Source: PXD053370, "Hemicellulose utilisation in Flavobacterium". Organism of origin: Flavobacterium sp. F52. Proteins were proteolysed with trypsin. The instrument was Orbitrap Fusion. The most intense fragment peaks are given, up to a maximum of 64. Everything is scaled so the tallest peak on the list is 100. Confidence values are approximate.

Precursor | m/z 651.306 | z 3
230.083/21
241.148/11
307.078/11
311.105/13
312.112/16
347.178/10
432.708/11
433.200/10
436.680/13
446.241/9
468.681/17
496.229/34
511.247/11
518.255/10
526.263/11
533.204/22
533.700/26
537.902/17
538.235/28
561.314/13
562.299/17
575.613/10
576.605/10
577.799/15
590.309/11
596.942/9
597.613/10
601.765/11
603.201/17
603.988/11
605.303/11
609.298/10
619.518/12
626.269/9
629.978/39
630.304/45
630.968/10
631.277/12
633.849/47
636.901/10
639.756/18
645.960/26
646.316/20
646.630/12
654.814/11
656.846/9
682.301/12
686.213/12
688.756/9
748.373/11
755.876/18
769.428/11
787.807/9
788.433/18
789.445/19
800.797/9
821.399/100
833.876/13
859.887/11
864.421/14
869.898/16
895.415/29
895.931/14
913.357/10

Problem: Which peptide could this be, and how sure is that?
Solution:
1. YM(+15.99)MEDIHEVGGIPAVM(+15.99)K (confident)

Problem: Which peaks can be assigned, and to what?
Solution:
| m/z | ion |
|---|---|
| 311.11 | b2 |
| 446.24 | y4-H2O |
| 468.68 | b7^2+ |
| 533.20 | b8^2+ |
| 633.85 | y12^2+ |
| 639.76 | b11^2+ |
| 686.21 | b5 |
| 755.88 | y14^2+ |
| 788.43 | y8 |
| 821.40 | y15^2+ |

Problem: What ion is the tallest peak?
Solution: It is y15^2+ at m/z 821.399: the last 15 residues (MEDIHEVGGIPAVMK), charge 2+.

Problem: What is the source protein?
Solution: Dihydroxy-acid dehydratase (ilvD, A0AAC9D341, Flavobacterium anhuiense), residues 313 to 329.

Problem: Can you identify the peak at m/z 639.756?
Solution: The peak at m/z 639.756 comes from b11^2+, that is, the first 11 residues (YMMEDIHEVGG), charge 2+.

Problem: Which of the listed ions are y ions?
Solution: y8, y12, y14 and y15.